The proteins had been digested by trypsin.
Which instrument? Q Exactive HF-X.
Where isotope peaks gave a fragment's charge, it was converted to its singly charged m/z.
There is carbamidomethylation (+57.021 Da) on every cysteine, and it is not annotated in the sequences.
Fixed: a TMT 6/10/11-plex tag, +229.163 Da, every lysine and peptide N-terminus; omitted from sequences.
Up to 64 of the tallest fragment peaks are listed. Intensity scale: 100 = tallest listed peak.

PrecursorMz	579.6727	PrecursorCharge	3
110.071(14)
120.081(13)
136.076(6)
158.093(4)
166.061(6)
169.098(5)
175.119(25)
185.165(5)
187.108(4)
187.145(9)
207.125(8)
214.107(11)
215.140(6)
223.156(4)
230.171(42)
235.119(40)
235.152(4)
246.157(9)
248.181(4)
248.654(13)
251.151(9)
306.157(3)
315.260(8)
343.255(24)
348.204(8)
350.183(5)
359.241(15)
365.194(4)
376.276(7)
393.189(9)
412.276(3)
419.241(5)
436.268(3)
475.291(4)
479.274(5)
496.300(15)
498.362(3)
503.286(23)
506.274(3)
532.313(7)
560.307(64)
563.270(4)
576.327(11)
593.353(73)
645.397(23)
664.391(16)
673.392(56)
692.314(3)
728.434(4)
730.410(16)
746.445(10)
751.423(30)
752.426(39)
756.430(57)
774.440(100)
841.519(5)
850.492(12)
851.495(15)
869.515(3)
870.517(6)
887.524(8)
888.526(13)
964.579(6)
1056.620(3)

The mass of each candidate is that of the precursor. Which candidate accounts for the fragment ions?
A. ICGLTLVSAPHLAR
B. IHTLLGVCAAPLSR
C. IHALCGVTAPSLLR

The answer is A, ICGLTLVSAPHLAR.

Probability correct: 99%
Peak annotations: y1 +R 175.119 | y2 +A 246.157 | y3 +L 359.241 | y4 +H 496.300 | y4^2 248.654 | y5 +P 593.353 | y6 +A 664.391 | y7 +S 751.423 | y8 +V 850.492 | b1 +I 343.255 | b2 +C 503.286 | b3 +G 560.307 | b4 +L 673.392 | b5 +T 774.440 | b6 +L 887.524 | y1-17 158.093 | y4-17 479.274 | y5-17 576.327 | b5-18 756.430 | b6-18 869.515 | a1 315.260 | a2 475.291 | a3 532.313 | a4 645.397 | a5 746.445 | internal-AP 169.098 | internal-VS 187.108 | internal-LT-28 187.145 | internal-PH-28 207.125 | internal-LT 215.140 | internal-HL-28 223.156 | internal-PH 235.119 | internal-HL 251.151 | internal-APH 306.157 | internal-PHL 348.204 | internal-SAPH 393.189 | internal-APHL 419.241 | Imm-H 110.071 | cleaved tag 230.171